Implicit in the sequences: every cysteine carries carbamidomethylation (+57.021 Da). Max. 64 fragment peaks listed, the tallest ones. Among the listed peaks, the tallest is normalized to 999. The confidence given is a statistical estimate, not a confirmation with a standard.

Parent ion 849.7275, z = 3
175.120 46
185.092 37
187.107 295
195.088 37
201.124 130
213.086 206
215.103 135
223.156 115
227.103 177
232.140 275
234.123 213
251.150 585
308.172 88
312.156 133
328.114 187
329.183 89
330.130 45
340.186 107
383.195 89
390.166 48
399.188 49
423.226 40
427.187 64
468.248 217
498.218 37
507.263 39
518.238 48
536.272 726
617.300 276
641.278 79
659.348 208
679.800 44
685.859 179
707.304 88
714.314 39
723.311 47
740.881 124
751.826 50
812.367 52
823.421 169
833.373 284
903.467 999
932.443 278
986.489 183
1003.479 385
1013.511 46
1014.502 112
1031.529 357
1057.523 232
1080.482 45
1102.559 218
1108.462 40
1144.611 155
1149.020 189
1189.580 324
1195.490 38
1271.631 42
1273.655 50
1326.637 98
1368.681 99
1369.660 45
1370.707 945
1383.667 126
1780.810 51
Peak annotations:
mz,ion
175.120,y1 +R
232.140,y2 +G
518.238,y5 +NGD
617.300,y6 +V
833.373,y8 +TD
932.443,y9 +V
1003.479,y10 +A
1102.559,y11 +V
1189.580,y12 +S
1326.637,y13 +H
1383.667,y14 +G
1780.810,y17 +SYF
1149.020,y22^2+
251.150,b2 +LH
308.172,b3 +G
679.800,b12^2+
723.311,b13^2+ +S
714.314,y7-18
223.156,a2
Best hit: LHGEQMASYFGHSVAVTDVNGDGR (prob. 99%)
Modified residues: none
Monoisotopic mass: 2546.1608 Da
Mass error: -0.1 ppm
Explained intensity: 32%
Observed mass: 2546.161 Da
Order not shown by the fragments: L1-H2, E4-A7, S8-F10, T17-D18, N20-D22

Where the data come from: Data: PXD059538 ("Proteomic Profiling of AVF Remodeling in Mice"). Derived from Mus musculus. Recorded for this sample: material: inferior vena cava tissue; time: postoperative day 7. The protease here was trypsin. Acquired on Q Exactive HF.